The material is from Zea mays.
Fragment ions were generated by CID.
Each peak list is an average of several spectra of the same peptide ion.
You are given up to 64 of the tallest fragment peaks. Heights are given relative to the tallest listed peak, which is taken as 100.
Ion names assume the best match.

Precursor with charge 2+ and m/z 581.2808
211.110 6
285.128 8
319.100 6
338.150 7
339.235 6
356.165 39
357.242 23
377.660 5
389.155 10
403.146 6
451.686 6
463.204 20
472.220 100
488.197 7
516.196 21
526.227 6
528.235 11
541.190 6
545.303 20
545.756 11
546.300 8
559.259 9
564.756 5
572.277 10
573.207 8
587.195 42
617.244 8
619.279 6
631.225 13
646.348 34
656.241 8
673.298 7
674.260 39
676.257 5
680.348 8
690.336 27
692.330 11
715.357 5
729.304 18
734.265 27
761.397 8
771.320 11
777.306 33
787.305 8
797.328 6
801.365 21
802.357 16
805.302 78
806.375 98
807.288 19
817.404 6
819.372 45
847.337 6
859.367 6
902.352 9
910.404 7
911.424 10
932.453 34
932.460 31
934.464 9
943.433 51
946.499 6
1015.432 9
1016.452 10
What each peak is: y(3) (357.242), y(5) (545.303), y(6) (646.348), y(7) (806.375), y(8) (943.433), y(8)^2+ (472.220), y(9)^2+ (545.756), b(3) (356.165), b(4) (516.196), b(5) (617.244), b(6) (674.260), b(7) (805.302), b(7)^2+ (403.146), b(8) (902.352), b(8)^2+ (451.686), b(9) (1015.432), y(3)-18 (339.235), b(3)-18 (338.150), b(6)-18 (656.241), a(4) (488.197), a(7) (777.306), prec-18^2+ (572.277), internal-FH (285.128), internal-C(+57.02)TG (319.100), y(5) 13C (546.300), b(9) 13C (1016.452)
Potential peptides:
- AFHC(+57.02)TGMPIK	99%
Mods: carbamidomethylation on C4 | Monoisotopic mass: 1160.5471 Da | Bonds covered: 9 of 9 | Residues whose order the peaks leave open: none